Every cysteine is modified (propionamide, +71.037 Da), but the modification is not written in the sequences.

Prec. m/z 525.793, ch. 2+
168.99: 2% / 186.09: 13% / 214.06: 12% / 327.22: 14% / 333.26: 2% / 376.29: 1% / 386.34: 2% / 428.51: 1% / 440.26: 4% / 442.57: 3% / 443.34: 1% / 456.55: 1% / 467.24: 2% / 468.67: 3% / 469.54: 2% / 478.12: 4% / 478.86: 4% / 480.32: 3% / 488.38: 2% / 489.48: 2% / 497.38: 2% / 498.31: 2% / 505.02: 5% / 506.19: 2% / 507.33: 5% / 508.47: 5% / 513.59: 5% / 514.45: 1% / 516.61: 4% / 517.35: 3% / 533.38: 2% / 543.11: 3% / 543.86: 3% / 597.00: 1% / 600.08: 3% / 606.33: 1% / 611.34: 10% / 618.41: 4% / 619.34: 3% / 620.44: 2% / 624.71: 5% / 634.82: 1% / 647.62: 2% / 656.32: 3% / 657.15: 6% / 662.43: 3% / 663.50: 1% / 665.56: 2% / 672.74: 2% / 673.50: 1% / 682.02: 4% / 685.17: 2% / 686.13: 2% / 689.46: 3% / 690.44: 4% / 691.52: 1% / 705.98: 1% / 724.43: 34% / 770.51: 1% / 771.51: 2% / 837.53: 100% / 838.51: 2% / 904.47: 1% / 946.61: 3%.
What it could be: {"NVIIMFWK": "99%"}
Calculated mass: 1049.5732 Da | Bond coverage: 5 of 7 | Residues the ladder does not order: N1-V2, W7-K8
Labelled peaks: 837.53 y6+ | 724.43 y5+ | 327.22 b3+ | 186.09 a2+ | 214.06 b2+ | 611.34 y4+ | 440.26 b4+ | 690.44 a6+ | 480.32 y3+ | 838.51 y6+ M+1 | 333.26 y2+

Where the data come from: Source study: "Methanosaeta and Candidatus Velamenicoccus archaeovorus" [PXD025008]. Sample conditions: run type: fraction series; organism: Methanosaeta and Candidatus Velamenicoccus archaeovorus (enrichment culture); material: cells; medium: methanogenic medium with limonene as carbon source; fraction: gel slice 10. The proteins were cleaved with trypsin. Instrument: LTQ Orbitrap Velos, CID. Fragment masses are of low resolution, good to about 0.5 m/z.